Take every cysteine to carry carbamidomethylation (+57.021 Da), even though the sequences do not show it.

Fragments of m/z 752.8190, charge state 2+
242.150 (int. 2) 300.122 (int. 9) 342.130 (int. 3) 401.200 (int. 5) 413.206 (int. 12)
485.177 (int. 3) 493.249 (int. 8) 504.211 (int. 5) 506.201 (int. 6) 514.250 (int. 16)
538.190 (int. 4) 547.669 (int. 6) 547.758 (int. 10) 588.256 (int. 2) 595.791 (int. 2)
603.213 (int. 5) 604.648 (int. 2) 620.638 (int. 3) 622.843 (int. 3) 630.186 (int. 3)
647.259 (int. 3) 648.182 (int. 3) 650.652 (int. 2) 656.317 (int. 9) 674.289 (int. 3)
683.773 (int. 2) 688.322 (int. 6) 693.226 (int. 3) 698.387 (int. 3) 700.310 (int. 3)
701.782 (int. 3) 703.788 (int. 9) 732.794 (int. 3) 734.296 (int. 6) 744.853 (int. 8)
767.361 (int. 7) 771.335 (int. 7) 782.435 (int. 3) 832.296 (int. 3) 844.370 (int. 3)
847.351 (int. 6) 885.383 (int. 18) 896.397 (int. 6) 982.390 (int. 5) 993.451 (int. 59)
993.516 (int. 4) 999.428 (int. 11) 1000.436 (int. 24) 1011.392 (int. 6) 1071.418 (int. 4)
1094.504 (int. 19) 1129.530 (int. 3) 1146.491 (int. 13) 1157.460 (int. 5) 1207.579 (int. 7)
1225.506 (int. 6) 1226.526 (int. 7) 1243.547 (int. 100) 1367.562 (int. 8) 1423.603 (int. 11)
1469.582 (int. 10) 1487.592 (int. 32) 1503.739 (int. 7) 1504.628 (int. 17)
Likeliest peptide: M(ox)NPFNNDYFNGR
ID confidence: confident, 99%
Mods: oxidation on M1 | Theoretical neutral mass: 1503.6201 Da | Precursor error: +2.2 ppm | Share of listed intensity explained: 37% | Bonds covered: 7 of 11 | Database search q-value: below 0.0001 | Residues the ladder does not order: M1-N2, F9-R12
Matched peaks: y10 1243.547, y7 885.383, p 1504.628, y9 1146.491, y8 999.428, y5 656.317, y4 493.249, y10-NH3 1226.526, y6 771.335, b6 734.296, b4 506.201, y8-NH3 982.390, b5-NH3 603.213, b7-NH3 832.296

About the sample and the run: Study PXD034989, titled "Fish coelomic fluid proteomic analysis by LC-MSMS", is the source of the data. The protease here was trypsin. The instrument in this experiment was timsTOF Pro.